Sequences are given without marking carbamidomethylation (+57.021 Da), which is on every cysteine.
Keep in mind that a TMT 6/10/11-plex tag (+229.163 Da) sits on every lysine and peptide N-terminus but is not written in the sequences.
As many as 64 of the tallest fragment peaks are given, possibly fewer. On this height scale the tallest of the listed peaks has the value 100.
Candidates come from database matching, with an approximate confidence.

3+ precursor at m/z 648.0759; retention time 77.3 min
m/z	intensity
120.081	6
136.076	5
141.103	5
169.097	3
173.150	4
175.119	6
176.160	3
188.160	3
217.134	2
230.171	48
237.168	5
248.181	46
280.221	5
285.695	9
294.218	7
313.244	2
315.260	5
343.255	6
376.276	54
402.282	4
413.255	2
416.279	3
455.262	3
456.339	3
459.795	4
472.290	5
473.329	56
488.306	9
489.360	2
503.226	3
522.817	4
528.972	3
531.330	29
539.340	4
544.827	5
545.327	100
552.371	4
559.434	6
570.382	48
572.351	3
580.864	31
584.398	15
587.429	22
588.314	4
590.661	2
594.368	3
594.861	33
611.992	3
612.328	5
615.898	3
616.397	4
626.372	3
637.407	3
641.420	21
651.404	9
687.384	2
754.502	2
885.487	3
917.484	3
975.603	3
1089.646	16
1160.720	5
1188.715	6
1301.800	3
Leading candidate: KPFSGNVIAPPK
ID confidence: high, 99%
Molecular formula: C83[13C]12H155N18[15N]3O21; Calculated mass: 1941.2020 Da; Precursor error: +2.0 ppm; Intensity explained: 67%; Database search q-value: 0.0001; Protein: Cytoplasmic polyadenylation element-binding protein 2 (Cpeb2, Q812E0); Location: 100-111; Protein's organism: Mus musculus; Precursor neutral mass: 1941.206 Da; Residues the ladder does not order: P2-F3
Peaks accounted for:
b6++	545.327
y2	473.329
y1	376.276
whole tag	230.171
y3	570.382
b7++	594.861
b1	587.429
y4	641.420
b6	1089.646
b5++	488.306
y3++	285.695
b8++	651.404
b1++	294.218
b7	1188.715
imm(F)	120.081
a1	559.434
y2++	237.168
a7	1160.720
int. AP-CO	141.103
b4++	459.795
y3-H2O	552.371
b8	1301.800
b5	975.603
int. PFSGN	503.226
int. AP	169.097
b3++	416.279
y5	754.502

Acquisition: Organism: Mus musculus. Proteins were proteolysed with trypsin. The experiment used Orbitrap Fusion Lumos as its mass spectrometer.